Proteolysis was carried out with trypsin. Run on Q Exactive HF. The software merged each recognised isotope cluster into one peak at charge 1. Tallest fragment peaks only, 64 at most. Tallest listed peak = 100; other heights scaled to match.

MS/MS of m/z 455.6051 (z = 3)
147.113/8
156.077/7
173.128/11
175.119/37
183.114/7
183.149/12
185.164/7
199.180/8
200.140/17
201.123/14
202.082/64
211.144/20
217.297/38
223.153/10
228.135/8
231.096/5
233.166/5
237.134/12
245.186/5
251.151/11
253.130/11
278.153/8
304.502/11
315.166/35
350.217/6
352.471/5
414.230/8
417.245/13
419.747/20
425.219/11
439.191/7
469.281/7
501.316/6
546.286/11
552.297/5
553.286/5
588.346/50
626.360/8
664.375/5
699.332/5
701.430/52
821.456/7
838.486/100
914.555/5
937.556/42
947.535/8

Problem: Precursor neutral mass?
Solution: The calculation (m/z − 1.00728) × 3 returns 1363.793 Da.

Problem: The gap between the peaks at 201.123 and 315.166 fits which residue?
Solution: Difference 114.043, in line with asparagine (N) (residue mass 114.043).

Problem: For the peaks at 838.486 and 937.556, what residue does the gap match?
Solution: Spacing 99.070 -> valine (V), residue mass 99.068.

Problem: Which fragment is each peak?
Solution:
173.128,a2
175.119,y1
183.114,b2-H2O
200.140,internal-NI-CO
201.123,b2
202.082,internal-SN
223.153,internal-HI-CO
228.135,internal-NI
237.134,internal-VH
251.151,internal-HI
315.166,b3
350.217,internal-IVH
414.230,internal-SNIV
419.747,y7^2
469.281,y8^2
501.316,y4
588.346,y5
626.360,y11^2
664.375,b6
701.430,y6
821.456,y7-NH3
838.486,y7
937.556,y8

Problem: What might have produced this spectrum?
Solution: ISNIVHISNLVR [99%]

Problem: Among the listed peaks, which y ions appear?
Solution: y1, y4, y5, y6, y7, y8 and y11.